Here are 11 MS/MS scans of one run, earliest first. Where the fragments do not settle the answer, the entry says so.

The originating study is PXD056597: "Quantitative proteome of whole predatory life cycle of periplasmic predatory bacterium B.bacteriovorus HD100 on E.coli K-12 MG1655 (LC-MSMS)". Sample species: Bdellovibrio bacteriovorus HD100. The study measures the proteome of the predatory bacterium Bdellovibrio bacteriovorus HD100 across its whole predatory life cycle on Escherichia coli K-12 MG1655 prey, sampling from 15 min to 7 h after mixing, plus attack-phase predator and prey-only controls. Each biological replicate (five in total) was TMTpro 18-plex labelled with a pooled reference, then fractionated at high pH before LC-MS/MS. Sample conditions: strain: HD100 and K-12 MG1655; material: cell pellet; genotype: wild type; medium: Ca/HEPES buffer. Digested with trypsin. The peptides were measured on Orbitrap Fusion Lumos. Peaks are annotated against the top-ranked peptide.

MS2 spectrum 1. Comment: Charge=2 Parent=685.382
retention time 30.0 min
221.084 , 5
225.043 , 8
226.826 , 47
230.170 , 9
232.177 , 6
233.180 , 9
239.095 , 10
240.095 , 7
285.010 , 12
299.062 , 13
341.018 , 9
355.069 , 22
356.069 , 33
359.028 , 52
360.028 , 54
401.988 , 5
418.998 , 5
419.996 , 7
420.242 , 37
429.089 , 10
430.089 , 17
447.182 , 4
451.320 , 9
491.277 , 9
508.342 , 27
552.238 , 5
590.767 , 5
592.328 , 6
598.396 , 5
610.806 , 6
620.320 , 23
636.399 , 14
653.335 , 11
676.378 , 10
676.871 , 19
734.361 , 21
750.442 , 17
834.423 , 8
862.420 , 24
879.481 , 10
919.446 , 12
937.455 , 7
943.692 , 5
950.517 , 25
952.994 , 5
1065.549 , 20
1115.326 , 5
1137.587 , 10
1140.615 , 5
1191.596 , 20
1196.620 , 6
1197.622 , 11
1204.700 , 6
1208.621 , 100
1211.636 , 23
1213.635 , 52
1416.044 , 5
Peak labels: 451.320 -> y1 +K(+304.21), 508.342 -> y2 +G, 636.399 -> y3 +Q, 750.442 -> y4 +N, 879.481 -> y5 +E, 950.517 -> y6 +A, 420.242 -> b1 +(+304.21)-D, 491.277 -> b2 +A, 620.320 -> b3 +E, 734.361 -> b4 +N, 862.420 -> b5 +Q, 919.446 -> b6 +G, 592.328 -> a3, 834.423 -> a5, 676.378 -> precursor-H2O^2, 676.871 -> precursor-NH3^2
Possible identities:
* (+304.21)-DAENQGK(+304.21), 0.99
Chemical formula: C45[13C]14H98N12[15N]4O20

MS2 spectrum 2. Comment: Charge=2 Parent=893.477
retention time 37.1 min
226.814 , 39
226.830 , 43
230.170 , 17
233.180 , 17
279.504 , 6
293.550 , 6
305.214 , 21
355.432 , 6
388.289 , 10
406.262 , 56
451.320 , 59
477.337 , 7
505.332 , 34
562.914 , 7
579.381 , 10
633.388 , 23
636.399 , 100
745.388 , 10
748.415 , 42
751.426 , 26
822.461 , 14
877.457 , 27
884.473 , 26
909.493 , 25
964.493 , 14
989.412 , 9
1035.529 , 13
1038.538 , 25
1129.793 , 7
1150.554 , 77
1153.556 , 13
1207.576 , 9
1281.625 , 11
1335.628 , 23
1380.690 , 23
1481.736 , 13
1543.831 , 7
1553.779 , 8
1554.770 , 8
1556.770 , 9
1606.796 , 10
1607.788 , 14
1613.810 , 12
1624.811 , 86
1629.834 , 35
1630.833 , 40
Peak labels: 451.320 -> y1 +K(+304.21), 579.381 -> y2 +Q, 636.399 -> y3 +G, 751.426 -> y4 +D, 822.461 -> y5 +A, 909.493 -> y6 +S, 1038.538 -> y7 +E, 1153.556 -> y8 +D, 1281.625 -> y9 +Q, 1380.690 -> y10 +V, 406.262 -> b1 +(+304.21)-T, 505.332 -> b2 +V, 633.388 -> b3 +Q, 748.415 -> b4 +D, 877.457 -> b5 +E, 964.493 -> b6 +S, 1035.529 -> b7 +A, 1150.554 -> b8 +D, 1207.576 -> b9 +G, 1335.628 -> b10 +Q, 477.337 -> a2, 884.473 -> precursor-H2O^2, 305.214 -> cleaved tag
Possible identities:
* (+304.21)-TVQDESADGQK(+304.21), 0.99
Chemical formula: C62[13C]14H126N16[15N]4O28

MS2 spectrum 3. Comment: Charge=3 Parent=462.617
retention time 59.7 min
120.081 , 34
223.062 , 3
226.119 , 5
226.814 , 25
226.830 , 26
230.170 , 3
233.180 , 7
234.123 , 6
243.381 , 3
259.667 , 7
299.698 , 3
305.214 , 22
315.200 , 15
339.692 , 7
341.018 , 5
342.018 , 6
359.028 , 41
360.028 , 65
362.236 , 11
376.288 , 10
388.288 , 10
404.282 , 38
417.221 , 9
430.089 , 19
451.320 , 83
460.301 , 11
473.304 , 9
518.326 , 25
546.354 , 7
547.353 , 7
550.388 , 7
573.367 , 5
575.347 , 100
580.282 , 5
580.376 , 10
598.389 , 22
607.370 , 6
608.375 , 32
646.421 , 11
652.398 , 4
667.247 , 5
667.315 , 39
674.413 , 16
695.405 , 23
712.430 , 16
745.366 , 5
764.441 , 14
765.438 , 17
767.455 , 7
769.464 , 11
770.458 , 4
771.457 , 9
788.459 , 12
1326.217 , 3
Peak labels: 451.320 -> y1 +K(+304.21), 598.389 -> y2 +F, 299.698 -> y2^2, 712.430 -> y3 +N, 404.282 -> b1 +(+304.21)-V, 518.326 -> b2 +N, 575.347 -> b3 +G, 674.413 -> b4 +V, 788.459 -> b5 +N, 580.376 -> y2-H2O, 695.405 -> y3-NH3, 376.288 -> a1, 547.353 -> a3, 646.421 -> a4, 120.081 -> imm. F, 305.214 -> cleaved tag
Possible identities:
* (+304.21)-VNGVNFK(+304.21), 0.99
Chemical formula: C51[13C]14H106N12[15N]4O16

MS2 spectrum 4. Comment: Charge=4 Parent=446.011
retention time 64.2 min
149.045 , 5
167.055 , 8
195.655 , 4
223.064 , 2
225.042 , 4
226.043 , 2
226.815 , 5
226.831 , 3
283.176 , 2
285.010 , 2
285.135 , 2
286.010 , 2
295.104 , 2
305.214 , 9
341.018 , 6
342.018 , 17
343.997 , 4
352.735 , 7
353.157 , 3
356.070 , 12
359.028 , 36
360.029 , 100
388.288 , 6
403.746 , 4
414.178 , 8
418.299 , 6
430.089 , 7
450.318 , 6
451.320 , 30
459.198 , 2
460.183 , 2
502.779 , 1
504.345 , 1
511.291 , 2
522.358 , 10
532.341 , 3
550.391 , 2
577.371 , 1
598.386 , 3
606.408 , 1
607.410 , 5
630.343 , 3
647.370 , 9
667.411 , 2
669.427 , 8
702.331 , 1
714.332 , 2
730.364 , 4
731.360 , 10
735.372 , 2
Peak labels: 451.320 -> y1 +K(+304.21), 522.358 -> y2 +A, 669.427 -> y3 +F, 403.746 -> y4^2 +H, 511.291 -> y6^2 +TN, 418.299 -> b1 +(+304.21)-I, 532.341 -> b2 +N, 647.370 -> b3 +D, 630.343 -> b8^2, 502.779 -> y6-NH3^2, 504.345 -> a2, 353.157 -> int TNH, 305.214 -> cleaved tag
Possible identities:
* (+304.21)-INDLTNHFAK(+304.21), 0.99
Chemical formula: C68[13C]14H131N17[15N]4O22

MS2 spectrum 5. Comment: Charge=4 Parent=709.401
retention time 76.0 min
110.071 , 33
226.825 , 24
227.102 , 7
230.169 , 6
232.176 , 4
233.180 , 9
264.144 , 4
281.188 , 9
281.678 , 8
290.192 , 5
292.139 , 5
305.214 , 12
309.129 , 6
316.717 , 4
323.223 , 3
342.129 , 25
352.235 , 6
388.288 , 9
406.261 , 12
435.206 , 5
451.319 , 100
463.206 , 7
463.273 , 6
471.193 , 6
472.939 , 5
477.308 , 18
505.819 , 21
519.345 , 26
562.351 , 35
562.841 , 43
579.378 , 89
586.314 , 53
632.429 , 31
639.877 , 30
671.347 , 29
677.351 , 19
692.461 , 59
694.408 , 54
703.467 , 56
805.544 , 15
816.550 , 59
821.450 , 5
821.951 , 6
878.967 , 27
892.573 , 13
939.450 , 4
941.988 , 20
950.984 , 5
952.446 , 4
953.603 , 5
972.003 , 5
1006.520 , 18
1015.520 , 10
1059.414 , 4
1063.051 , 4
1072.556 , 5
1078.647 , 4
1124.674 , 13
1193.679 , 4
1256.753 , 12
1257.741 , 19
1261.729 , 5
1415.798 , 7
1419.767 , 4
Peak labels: 451.319 -> y1 +K(+304.21), 579.378 -> y2 +Q, 290.192 -> y2^2, 692.461 -> y3 +L, 805.544 -> y4 +L, 892.573 -> y5 +S, 1078.647 -> y6 +W, 1193.679 -> y7 +D, 1419.767 -> y9 +PE, 406.261 -> b1 +(+304.21)-T, 519.345 -> b2 +I, 632.429 -> b3 +I, 703.467 -> b4 +A, 816.550 -> b5 +L, 953.603 -> b6 +H, 477.308 -> b6^2, 505.819 -> b7^2 +G, 1124.674 -> b8 +N, 562.841 -> b8^2, 639.877 -> b10^2 +PG, 1415.798 -> b11 +H, 821.450 -> b13^2 +PE, 878.967 -> b14^2 +D, 586.314 -> b14^3, 972.003 -> b15^2 +W, 1015.520 -> b16^2 +S, 677.351 -> b16^3, 562.351 -> y2-NH3, 281.678 -> y2-NH3^2, 1261.729 -> b10-NH3, 1006.520 -> b16-H2O^2, 1063.051 -> b17-H2O^2, 227.102 -> int PE, 292.139 -> int PGH, 309.129 -> int HGN, 342.129 -> int PED, 110.071 -> imm. H, 305.214 -> cleaved tag, 821.951 -> b13^2+i
Possible identities:
* (+304.21)-TIIALHGNPGHPEDWSLLQK(+304.21), 0.99
Chemical formula: C117[13C]14H206N30[15N]4O35

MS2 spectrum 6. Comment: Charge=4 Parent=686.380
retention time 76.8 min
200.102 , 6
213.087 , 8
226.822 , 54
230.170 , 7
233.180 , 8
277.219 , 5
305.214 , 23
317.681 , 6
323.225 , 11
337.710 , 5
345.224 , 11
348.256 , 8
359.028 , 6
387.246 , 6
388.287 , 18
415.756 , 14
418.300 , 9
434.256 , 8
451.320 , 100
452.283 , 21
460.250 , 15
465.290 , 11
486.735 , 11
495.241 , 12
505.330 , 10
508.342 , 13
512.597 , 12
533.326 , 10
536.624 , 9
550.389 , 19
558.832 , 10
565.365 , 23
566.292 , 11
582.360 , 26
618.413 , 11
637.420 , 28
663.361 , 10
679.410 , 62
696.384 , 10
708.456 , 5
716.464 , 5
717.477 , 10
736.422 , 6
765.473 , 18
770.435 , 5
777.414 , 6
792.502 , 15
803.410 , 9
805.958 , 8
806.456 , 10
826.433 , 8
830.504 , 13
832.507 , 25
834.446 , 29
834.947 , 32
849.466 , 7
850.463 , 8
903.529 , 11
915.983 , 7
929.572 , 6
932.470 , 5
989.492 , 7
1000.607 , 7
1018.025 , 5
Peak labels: 451.320 -> y1 +K(+304.21), 550.389 -> y2 +V, 637.420 -> y3 +S, 708.456 -> y4 +A, 765.473 -> y5 +G, 452.283 -> b1 +(+304.21)-F, 565.365 -> b2 +L, 679.410 -> b3 +N, 834.446 -> b9^2, 915.983 -> b10^2 +Y, 1018.025 -> b12^2 +FG, 663.361 -> int DK(+304.21)D, 989.492 -> int PDNDK(+304.21)D, 305.214 -> cleaved tag, 834.947 -> b9^2+i
Possible identities:
* (+304.21)-FLNPDNDK(+304.21)DYFGASVK(+304.21), 0.99
Chemical formula: C107[13C]21H195N23[15N]6O36

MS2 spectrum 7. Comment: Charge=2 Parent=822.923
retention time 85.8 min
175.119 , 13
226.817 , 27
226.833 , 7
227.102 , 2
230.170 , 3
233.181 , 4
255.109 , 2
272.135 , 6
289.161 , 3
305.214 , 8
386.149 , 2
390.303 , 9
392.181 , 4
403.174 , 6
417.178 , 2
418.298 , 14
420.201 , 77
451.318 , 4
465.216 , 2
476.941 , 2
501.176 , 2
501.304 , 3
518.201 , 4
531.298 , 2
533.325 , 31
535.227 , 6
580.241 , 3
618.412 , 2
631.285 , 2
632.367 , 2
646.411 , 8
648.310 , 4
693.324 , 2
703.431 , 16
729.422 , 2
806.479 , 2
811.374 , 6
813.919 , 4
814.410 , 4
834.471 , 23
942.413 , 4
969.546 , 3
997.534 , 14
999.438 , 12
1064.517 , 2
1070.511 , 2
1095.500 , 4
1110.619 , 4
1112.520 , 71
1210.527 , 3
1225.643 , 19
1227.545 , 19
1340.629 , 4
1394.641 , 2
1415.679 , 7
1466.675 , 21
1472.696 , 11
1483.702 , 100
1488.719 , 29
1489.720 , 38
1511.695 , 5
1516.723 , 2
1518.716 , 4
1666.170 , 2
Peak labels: 175.119 -> y1 +R, 289.161 -> y2 +N, 420.201 -> y3 +M, 535.227 -> y4 +D, 648.310 -> y5 +L, 811.374 -> y6 +Y, 942.413 -> y7 +M, 999.438 -> y8 +G, 1112.520 -> y9 +L, 1227.545 -> y10 +D, 418.298 -> b1 +(+304.21)-L, 533.325 -> b2 +D, 646.411 -> b3 +L, 703.431 -> b4 +G, 834.471 -> b5 +M, 997.534 -> b6 +Y, 1110.619 -> b7 +L, 1225.643 -> b8 +D, 272.135 -> y2-NH3, 403.174 -> y3-NH3, 518.201 -> y4-NH3, 631.285 -> y5-NH3, 1095.500 -> y9-NH3, 1210.527 -> y10-NH3, 390.303 -> a1, 618.412 -> a3, 806.479 -> a5, 813.919 -> precursor-H2O^2, 814.410 -> precursor-NH3^2, 392.181 -> int YLD, 417.178 -> int DLGM, 465.216 -> int LGMY, 305.214 -> cleaved tag
Possible identities:
* (+304.21)-LDLGMYLDMNR, 0.99
Chemical formula: C65[13C]7H118N16[15N]2O21S2

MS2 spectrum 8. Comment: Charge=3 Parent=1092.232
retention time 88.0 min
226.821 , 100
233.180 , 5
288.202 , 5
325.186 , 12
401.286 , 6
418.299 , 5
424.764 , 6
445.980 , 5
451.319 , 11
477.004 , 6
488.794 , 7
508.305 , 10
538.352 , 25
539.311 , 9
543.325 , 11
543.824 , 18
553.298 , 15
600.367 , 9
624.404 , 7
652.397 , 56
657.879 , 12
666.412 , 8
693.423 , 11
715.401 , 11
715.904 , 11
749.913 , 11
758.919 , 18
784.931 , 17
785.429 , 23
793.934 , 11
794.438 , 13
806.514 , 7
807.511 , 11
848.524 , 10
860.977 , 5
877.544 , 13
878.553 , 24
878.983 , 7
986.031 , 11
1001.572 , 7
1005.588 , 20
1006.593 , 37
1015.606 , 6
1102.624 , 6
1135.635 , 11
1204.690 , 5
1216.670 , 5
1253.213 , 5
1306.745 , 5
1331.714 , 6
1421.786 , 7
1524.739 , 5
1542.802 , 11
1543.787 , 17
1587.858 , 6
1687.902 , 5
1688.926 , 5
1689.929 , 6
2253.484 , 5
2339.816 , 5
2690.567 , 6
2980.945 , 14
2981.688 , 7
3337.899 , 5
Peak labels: 288.202 -> y2 +LR, 401.286 -> y3 +I, 1001.572 -> y9, 1102.624 -> y10 +T, 1216.670 -> y11 +N, 1542.802 -> y14 +PDN, 539.311 -> b2 +(+304.21)-SF, 652.397 -> b3 +I, 848.524 -> b5 +PV, 1204.690 -> b8 +QLD, 1421.786 -> b10-NH3, 624.404 -> a3
Possible identities:
* (+304.21)-SFIPVQLDYAM(+15.99)FPDNNTSSANQIILR, 0.65
* (+304.21)-SFIPVQLDYAM(+15.99)FPDNNTSSANQIIIR, 0.25
Likely interfering peptide: (+304.21)-LGFAIAHALDNSAPAVDGIEPELQSK(+304.21) (3+, m/z 1091.27): 451.319 -> y1, 538.352 -> y2, 666.412 -> y3, 693.423 -> b4, 806.514 -> b5, 877.544 -> b6, 1005.588 -> y6

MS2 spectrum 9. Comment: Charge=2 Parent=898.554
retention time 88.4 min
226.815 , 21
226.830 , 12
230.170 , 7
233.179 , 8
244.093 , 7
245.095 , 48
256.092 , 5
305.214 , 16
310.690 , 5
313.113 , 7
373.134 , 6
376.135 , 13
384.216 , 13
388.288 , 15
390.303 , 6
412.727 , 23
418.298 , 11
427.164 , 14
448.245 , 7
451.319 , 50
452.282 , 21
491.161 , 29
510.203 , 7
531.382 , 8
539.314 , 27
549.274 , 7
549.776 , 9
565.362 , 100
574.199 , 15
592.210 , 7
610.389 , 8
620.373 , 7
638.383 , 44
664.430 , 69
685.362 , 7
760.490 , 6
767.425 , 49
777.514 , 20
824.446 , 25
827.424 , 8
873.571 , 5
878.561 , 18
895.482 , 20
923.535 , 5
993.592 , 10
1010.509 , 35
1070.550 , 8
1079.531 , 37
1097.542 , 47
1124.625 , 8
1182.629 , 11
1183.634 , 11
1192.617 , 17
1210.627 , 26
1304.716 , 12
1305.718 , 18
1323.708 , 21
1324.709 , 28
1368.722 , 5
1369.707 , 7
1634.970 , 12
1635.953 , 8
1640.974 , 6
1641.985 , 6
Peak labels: 451.319 -> y1 +K(+304.21), 923.535 -> y5, 418.298 -> b1 +(+304.21)-L, 531.382 -> b2 +L, 760.490 -> b4 +TQ, 873.571 -> b5 +L, 390.303 -> a1, 305.214 -> cleaved tag
Possible identities:
* (+304.21)-LLTQLETELK(+304.21), 0.90
Chemical formula: C69[13C]14H144N14[15N]4O24
Likely interfering peptide: (+304.21)-FSVEGADSILPM(+15.99)MDTLVNK(+304.21) (3+, m/z 897.81): 539.314 -> b2, 565.362 -> y2, 638.383 -> b3, 664.430 -> y3, 767.425 -> b4, 777.514 -> y4, 824.446 -> b5, 878.561 -> y5, 895.482 -> b6, 993.592 -> y6, 1010.509 -> b7, 1097.542 -> b8, 1124.625 -> y7, 1210.627 -> b9, 1323.708 -> b10, 1368.722 -> y9

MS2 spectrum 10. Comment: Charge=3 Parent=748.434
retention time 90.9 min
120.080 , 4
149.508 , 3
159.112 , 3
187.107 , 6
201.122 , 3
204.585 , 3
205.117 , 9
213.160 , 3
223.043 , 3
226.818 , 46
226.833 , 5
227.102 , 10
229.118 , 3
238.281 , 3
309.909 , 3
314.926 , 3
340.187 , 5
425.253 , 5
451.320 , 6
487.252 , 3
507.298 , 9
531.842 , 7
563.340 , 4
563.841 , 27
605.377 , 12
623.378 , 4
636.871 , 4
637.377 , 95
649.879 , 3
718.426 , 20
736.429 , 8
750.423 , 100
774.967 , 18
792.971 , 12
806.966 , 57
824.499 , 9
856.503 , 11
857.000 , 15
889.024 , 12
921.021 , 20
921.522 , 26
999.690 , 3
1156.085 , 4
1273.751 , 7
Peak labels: 205.117 -> y2 +SV, 507.298 -> b3^2 +(+304.21)-M(+15.99)K(+304.21)E, 563.841 -> b4^2 +L, 1273.751 -> b5 +F, 637.377 -> b5^2, 750.423 -> b7^2 +PE, 806.966 -> b8^2 +I, 856.503 -> b9^2 +V, 921.021 -> b10^2 +E, 187.107 -> y2-H2O, 201.122 -> int VE-CO, 213.160 -> int IV, 227.102 -> int PE, 229.118 -> int VE, 340.187 -> int PEI, 487.252 -> int ELFP, 120.080 -> imm. F, 857.000 -> b9^2+i, 921.522 -> b10^2+i
Possible identities:
* (+304.21)-M(+15.99)K(+304.21)ELFPEIVEVVSV, 0.99
Chemical formula: C91[13C]14H173N17[15N]4O29S

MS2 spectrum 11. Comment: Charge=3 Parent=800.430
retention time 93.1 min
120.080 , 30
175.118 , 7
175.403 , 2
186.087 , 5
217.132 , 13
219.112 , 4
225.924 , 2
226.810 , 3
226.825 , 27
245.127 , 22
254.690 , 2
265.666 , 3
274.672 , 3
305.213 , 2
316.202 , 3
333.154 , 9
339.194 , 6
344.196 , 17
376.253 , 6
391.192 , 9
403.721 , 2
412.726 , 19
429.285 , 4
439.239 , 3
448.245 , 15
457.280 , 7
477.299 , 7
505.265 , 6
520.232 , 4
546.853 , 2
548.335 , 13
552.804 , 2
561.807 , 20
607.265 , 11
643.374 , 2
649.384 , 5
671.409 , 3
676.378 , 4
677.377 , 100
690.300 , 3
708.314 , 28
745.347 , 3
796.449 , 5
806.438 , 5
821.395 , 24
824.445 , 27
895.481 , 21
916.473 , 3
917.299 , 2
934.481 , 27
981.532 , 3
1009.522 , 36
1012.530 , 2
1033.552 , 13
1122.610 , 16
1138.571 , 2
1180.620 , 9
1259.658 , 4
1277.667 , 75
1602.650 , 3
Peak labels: 175.118 -> y1 +R, 391.192 -> y3 +SE, 520.232 -> y4 +E, 607.265 -> y5 +S, 708.314 -> y6 +T, 821.395 -> y7 +L, 934.481 -> y8 +L, 1033.552 -> y9 +V, 1180.620 -> y10 +F, 1277.667 -> y11 +P, 376.253 -> b1 +(+304.21)-A, 477.299 -> b2 +T, 548.335 -> b3 +A, 677.377 -> b4 +E, 824.445 -> b5 +F, 895.481 -> b6 +A, 1009.522 -> b7 +N, 1122.610 -> b8 +L, 690.300 -> y6-H2O, 916.473 -> y8-H2O, 1259.658 -> y11-H2O, 806.438 -> b5-H2O, 649.384 -> a4, 796.449 -> a5, 981.532 -> a7, 186.087 -> int AN, 217.132 -> int PF-CO, 219.112 -> int FA, 245.127 -> int PF, 333.154 -> int FAN, 344.196 -> int PFV, 457.280 -> int LPFV, 671.409 -> int PFVLLT, 120.080 -> imm. F, 305.213 -> cleaved tag
Possible identities:
* (+304.21)-ATAEFANLPFVLLTSESER, 0.99
Chemical formula: C102[13C]7H172N24[15N]2O34